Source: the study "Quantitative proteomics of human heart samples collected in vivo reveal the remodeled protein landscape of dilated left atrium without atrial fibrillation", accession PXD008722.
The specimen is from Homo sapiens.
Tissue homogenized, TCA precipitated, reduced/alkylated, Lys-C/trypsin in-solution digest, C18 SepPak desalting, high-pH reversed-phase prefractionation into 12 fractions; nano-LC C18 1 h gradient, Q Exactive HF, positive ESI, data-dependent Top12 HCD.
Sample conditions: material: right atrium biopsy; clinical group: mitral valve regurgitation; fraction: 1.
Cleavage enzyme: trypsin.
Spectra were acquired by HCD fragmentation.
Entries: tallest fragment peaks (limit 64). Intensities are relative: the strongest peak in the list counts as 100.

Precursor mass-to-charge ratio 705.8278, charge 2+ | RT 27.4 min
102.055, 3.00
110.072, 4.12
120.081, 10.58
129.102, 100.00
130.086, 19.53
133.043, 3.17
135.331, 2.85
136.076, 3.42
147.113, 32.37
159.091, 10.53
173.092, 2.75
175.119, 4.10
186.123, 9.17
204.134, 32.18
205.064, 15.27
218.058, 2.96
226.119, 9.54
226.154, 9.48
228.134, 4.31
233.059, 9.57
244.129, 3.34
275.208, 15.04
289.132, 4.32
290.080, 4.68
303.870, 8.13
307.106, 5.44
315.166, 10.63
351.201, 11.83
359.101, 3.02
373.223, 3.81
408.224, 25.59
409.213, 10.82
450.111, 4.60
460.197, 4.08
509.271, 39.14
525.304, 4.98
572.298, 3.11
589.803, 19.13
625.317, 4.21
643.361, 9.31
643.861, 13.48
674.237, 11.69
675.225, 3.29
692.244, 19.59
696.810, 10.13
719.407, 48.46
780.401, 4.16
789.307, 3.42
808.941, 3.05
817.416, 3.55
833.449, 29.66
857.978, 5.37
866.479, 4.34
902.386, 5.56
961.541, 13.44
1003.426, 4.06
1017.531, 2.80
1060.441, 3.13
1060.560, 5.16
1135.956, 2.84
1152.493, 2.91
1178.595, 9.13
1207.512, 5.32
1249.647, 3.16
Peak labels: nothing assigned
Interpretation: not identified